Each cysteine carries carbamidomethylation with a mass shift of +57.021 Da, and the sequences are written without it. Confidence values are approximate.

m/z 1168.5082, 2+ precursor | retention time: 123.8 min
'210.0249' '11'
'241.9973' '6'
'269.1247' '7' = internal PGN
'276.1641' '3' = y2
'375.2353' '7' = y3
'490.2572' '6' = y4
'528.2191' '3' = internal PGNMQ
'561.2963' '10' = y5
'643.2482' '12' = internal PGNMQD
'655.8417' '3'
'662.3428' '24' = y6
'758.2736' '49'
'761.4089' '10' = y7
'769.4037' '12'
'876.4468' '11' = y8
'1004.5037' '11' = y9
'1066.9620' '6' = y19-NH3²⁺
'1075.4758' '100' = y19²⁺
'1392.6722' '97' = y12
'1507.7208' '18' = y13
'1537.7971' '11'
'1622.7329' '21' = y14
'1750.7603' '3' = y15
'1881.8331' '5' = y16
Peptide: GEPGNMQDDPQYQDVTADVTR (99%)
PTMs: none
Error: -0.2 ppm
Explained intensity: 79%
Protein: Dihydropteroate synthase (folP, Q88DV2)
Organism: Pseudomonas putida
Residues whose order the peaks leave open: G1-E2, P3-N5, P10-Y12, T20-R21

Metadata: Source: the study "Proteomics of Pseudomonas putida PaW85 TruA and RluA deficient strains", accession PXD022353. Source organism: Pseudomonas putida KT2440. Proteins were proteolysed with trypsin. MS/MS acquired on LTQ Orbitrap XL.